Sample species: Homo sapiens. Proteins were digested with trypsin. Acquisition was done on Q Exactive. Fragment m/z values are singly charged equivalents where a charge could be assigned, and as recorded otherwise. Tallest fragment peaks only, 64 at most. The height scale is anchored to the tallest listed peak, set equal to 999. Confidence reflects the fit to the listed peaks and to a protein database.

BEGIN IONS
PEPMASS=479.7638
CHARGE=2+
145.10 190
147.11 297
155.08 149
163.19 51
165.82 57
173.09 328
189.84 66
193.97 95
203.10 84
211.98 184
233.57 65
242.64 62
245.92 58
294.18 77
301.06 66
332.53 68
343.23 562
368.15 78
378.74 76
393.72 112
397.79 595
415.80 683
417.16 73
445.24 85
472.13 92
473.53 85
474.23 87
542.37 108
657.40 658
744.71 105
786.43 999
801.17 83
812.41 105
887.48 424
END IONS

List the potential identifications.
ATEDAKPVK
ID confidence: near certain, 99%

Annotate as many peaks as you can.
145.10 (a2) | 147.11 (y1) | 155.08 (b2-H2O) | 173.09 (b2) | 343.23 (y3) | 393.72 (y7²⁺) | 417.16 (b4) | 542.37 (y5) | 657.40 (y6) | 786.43 (y7) | 812.41 (b8) | 887.48 (y8)

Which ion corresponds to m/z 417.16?
It is b4 at m/z 417.16: the first 4 residues (ATED), charge 1+.

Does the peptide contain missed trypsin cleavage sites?
Missed cleavages: none.

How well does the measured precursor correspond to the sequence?
The m/z should be 479.7638 in theory, so the error is -0.1 ppm.

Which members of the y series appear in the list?
y1, y3, y5, y6, y7 and y8.